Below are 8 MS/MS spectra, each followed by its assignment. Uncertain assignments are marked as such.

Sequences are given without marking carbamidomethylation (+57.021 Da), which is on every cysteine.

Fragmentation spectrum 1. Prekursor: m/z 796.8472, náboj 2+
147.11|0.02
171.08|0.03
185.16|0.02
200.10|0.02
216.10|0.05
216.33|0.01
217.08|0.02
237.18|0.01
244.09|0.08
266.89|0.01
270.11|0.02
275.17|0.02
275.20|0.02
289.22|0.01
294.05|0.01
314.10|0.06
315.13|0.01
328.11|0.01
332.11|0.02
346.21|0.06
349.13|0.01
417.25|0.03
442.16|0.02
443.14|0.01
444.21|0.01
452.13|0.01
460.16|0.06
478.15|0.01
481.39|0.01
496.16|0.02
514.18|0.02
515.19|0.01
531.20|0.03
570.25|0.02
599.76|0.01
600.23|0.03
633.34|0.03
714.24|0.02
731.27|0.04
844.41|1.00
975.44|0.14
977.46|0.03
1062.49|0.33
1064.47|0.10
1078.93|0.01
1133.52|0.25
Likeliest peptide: N(+0.98)TDQASMPDNTAAQK
Match probability: 95%
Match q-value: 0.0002
Measured neutral mass: 1591.680 Da
Residues whose order the peaks leave open: N1-T2, P8-T11
Fragment ions: y8 = 844.41; y10 = 1062.49; y11 = 1133.52; y9 = 975.44; DQ internal = 244.09; y3 = 346.21; b3-H2O = 314.10; b4 = 460.16; NT internal = 216.10; b7-H2O = 731.27; b6-H2O = 600.23; b5 = 531.20; y4 = 417.25; b5-NH3 = 514.18; b4-H2O = 442.16; PDNTAA internal = 570.25; QA internal = 200.10; b2 = 217.08; b3 = 332.11; y1 = 147.11; y2 = 275.17; DQA internal = 315.13; b4-NH3 = 443.14

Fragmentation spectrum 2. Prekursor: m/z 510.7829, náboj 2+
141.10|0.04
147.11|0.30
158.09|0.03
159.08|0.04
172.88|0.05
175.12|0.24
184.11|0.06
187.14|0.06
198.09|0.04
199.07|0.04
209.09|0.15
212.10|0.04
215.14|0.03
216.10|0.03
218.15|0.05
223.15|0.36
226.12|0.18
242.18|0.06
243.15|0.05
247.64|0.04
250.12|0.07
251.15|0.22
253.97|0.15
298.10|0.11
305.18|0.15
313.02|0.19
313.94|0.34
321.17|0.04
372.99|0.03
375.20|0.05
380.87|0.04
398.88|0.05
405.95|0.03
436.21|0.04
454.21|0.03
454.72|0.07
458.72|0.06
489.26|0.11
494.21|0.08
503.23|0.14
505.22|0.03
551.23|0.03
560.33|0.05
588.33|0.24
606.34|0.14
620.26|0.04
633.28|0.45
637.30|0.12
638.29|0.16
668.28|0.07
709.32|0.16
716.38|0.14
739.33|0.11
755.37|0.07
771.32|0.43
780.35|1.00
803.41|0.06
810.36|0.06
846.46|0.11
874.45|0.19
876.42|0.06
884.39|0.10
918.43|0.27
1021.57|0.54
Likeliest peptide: no peptide assigned
Measured neutral mass: 1019.551 Da

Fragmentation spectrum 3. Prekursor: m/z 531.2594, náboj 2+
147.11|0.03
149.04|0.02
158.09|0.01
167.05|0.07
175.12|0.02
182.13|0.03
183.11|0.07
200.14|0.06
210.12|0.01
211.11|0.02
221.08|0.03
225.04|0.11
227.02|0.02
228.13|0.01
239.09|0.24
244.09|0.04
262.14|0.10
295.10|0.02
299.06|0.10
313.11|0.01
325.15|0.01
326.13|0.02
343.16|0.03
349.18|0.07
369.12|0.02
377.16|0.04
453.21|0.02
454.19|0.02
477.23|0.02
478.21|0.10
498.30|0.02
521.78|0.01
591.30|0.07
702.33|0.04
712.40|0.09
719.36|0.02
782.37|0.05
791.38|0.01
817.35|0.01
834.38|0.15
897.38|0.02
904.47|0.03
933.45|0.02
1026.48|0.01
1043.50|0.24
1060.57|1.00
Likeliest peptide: QVDQLTN(+0.98)DK
Match probability: 99%
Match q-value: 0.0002
Protein: Vimentin (VIM, P08670)
Measured neutral mass: 1060.504 Da
Residues whose order the peaks leave open: none
Fragment ions: y7 = 834.38; y2 = 262.14; y4 = 478.21; y5 = 591.30; a2 = 200.14; b7-H2O = 782.37; y6-NH3 = 702.33; y3 = 377.16; b3 = 343.16; y1 = 147.11; b3-NH3 = 326.13; b4-NH3 = 454.19; y8 = 933.45; b2-NH3 = 211.11; y6 = 719.36; b4-H2O = 453.21; b8-H2O = 897.38; b2-H2O = 210.12; b3-H2O = 325.15; b2 = 228.13; y7-NH3 = 817.35

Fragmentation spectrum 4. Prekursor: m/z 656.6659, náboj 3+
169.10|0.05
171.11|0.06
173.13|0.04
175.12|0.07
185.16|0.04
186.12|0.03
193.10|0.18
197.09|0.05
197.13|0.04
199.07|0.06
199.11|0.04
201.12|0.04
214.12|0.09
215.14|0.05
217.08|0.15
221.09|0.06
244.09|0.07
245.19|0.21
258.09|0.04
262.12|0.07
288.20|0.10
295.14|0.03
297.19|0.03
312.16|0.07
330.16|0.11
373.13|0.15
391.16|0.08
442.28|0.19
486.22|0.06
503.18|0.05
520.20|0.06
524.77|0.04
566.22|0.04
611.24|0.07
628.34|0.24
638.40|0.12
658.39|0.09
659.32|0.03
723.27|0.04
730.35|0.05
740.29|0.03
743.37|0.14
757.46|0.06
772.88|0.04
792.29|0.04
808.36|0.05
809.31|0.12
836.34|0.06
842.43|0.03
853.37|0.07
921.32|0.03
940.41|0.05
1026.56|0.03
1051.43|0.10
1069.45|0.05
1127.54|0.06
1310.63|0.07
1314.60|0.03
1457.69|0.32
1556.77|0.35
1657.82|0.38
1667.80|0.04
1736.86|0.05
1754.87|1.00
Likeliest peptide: VNPTVFFDIAVDGEPLGR plus a sodium ion in place of a proton (+21.982 Da), site not determined
Match probability: 90%
Protein: Peptidyl-prolyl cis-trans isomerase A (PPIA, P62937)
Measured neutral mass: 1966.976 Da
Fragment ions: y16 = 1754.87; y15 = 1657.82; y14 = 1556.77; y13 = 1457.69; y6 = 628.34; y4 = 442.28; y7 = 743.37; b2 = 214.12; y1 = 175.12; y12 = 1310.63; AV internal = 171.11; b16 = 1736.86; b2-NH3 = 197.09; TV-CO internal = 173.13; TV internal = 201.12; PT internal = 199.11; FF internal = 295.14; y10 = 1026.56; y8 = 842.43; a2 = 186.12

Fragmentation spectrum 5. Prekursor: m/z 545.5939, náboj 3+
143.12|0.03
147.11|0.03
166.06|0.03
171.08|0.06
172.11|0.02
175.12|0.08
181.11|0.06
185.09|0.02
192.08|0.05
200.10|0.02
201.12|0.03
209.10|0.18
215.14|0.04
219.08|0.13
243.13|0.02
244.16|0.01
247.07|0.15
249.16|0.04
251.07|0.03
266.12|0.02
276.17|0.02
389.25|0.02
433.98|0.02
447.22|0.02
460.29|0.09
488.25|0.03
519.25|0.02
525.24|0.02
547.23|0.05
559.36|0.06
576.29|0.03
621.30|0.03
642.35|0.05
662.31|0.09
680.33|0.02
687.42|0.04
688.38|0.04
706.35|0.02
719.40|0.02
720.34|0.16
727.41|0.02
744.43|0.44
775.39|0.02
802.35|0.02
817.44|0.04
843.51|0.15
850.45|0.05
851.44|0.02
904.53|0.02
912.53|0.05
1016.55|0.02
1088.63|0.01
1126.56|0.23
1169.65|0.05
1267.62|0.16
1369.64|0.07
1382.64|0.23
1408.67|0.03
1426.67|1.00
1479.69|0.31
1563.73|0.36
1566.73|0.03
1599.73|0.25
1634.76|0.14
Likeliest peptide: AHGQDLGTLGSCLQR and a sodium ion in place of a proton (+21.982 Da), position not fixed by the fragments
Match probability: 90%
Protein: Collagen alpha-3(IV) chain (COL4A3, Q01955)
Measured neutral mass: 1633.760 Da
Fragment ions: y13 = 1426.67; y14 = 1563.73; b2 = 209.10; y6 = 720.34; prec = 1634.76; y1 = 175.12; y12 = 1369.64; a2 = 181.11; y13-H2O = 1408.67; y4 = 576.29; y11++ = 621.30; b3 = 266.12; b8 = 802.35

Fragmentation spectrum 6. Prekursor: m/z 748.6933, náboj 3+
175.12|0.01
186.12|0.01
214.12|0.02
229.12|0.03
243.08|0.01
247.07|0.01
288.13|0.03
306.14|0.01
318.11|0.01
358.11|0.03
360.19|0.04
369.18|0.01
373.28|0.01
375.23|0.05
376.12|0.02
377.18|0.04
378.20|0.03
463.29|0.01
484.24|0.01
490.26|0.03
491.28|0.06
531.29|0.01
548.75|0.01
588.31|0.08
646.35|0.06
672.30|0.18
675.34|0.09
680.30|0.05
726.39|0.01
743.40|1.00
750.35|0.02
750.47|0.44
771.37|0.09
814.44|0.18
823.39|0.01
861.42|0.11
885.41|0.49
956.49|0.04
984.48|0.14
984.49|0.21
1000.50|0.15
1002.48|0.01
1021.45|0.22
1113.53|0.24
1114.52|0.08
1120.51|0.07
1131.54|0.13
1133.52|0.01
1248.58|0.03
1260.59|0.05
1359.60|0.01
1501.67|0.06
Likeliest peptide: RGQTGGDVNVEMDAAPGVDLSR
Match probability: 99%
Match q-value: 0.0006
Protein: Keratin, type I cytoskeletal 16 (KRT16, P08779)
Measured neutral mass: 2243.058 Da
Residues whose order the peaks leave open: R1-D7, G17-V18, L20-S21
Fragment ions: y7 = 743.40; b9 = 885.41; b11 = 1113.53; b10 = 984.49; b7 = 672.30; y8 = 814.44; y10 = 1000.50; y11 = 1131.54; b8 = 771.37; y11-NH3 = 1114.52; y6 = 646.35; b15 = 1501.67; y12 = 1260.59; y3 = 375.23; b13++ = 680.30; a10 = 956.49; b8-H2O++ = 377.18; EMD-H2O internal = 358.11; y4 = 490.26; VE internal = 229.12; VN internal = 214.12; EMD internal = 376.12; MD internal = 247.07; b11-NH3++ = 548.75; b13 = 1359.60; y1 = 175.12; MDA internal = 318.11; b10-NH3++ = 484.24; PGVD internal = 369.18; VN-CO internal = 186.12

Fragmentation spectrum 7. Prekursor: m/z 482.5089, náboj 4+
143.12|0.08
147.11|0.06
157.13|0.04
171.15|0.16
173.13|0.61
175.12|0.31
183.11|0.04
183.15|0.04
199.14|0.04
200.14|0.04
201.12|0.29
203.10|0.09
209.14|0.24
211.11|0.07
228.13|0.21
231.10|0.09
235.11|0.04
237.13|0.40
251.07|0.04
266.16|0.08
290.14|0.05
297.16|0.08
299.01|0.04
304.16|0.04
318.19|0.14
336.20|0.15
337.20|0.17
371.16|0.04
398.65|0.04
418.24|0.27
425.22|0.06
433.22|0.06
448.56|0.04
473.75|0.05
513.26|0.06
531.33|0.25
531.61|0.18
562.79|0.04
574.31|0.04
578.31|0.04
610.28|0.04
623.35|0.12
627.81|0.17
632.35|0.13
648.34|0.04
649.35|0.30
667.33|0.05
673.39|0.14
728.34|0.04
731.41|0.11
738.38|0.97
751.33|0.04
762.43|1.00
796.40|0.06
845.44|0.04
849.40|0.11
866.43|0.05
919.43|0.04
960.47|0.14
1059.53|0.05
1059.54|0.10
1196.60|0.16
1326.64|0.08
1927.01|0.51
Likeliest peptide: HVVPAQVHVN(+0.98)GDAALKDR
Match probability: 98%
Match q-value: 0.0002
Protein: Tensin-3 (TNS3, Q68CZ2)
Measured neutral mass: 1926.006 Da
Residues whose order the peaks leave open: H1-V2, P4-Q6, G11-D12
Fragment ions: prec = 1927.01; b2 = 237.13; y1 = 175.12; y3 = 418.24; a2 = 209.14; y6++ = 337.20; b12++ = 627.81; y11 = 1196.60; b3 = 336.20; b3-H2O = 318.19; y6 = 673.39; y9 = 960.47; b6 = 632.35; b7 = 731.41; y10 = 1059.54; y4++ = 266.16; PAQ internal = 297.16; y2 = 290.14; y12++ = 648.34; y8 = 845.44

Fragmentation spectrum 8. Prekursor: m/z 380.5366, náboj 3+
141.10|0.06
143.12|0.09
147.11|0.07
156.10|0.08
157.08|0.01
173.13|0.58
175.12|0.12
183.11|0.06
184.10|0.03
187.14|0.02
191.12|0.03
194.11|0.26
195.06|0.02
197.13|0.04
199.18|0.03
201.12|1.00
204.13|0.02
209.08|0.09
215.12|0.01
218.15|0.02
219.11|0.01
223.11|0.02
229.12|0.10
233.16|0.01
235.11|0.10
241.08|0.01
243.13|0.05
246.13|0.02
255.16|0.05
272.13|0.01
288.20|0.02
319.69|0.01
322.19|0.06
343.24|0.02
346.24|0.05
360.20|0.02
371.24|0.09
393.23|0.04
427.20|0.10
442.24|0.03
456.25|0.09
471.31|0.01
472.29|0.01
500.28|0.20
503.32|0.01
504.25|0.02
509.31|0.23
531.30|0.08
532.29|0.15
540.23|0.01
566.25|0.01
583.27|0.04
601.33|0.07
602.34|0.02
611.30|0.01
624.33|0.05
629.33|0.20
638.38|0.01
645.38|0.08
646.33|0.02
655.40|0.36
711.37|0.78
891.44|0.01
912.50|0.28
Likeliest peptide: DISLSDYK(+14.02)GK
Match probability: 75%
Runners-up: DISLSDYKGK(+14.02), 10%
Same sequence; the site is what is uncertain.
Protein: Peroxiredoxin-1 (PRDX1, Q06830)
Measured neutral mass: 1138.588 Da
Fragment ions, assuming the first: a2 = 201.12; y6 = 711.37; y4 = 509.31; b2 = 229.12; y8++ = 456.25; y1 = 147.11; y5 = 624.33; y4++ = 255.16; y3 = 346.24; y2 = 204.13

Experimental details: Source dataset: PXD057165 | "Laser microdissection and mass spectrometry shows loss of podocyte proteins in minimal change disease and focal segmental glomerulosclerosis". The material is from Homo sapiens. Observational proteomic study comparing podocyte proteins in laser-microdissected glomeruli from kidney biopsies of adults with minimal change disease and primary focal segmental glomerulosclerosis against membranous nephropathy (proteinuric control) and time-zero kidney transplant biopsies (nonproteinuric control). Each case was processed and analysed separately by label-free LC-MS/MS. The proteins had been digested by trypsin. The data come from Q Exactive.